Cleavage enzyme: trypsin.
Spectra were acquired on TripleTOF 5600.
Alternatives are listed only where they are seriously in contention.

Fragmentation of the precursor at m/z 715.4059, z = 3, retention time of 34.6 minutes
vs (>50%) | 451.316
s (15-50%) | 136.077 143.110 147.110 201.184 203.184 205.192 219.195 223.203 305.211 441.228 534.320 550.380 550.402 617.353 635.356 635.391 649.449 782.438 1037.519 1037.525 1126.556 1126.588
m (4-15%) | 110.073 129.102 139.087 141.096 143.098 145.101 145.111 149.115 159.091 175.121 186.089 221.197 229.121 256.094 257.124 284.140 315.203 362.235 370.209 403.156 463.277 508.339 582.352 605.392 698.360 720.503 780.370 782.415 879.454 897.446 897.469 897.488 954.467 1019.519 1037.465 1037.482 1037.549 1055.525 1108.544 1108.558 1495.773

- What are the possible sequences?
  [+304.2054]-GTATFDGTAIANAVVK[+304.2054] [confident, 99%]

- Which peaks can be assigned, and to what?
  257.124 is internal ANA, 305.211 is cleaved tag, 362.235 is b1, 370.209 is internal AIAN, 451.316 is y1, 463.277 is b2, 534.320 is b3, 550.380 is y2, 617.353 is b4-H2O, 635.356 is b4, 649.449 is y3, 720.503 is y4, 782.438 is b5, 879.454 is b6-H2O, 897.469 is b6, 954.467 is b7, 1037.519 is b8-H2O, 1055.525 is b8, 1108.558 is b9-H2O, 1126.556 is b9, 1495.773 is b13

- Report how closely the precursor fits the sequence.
  Since the calculated m/z is 715.4106, the error works out to -6.5 ppm.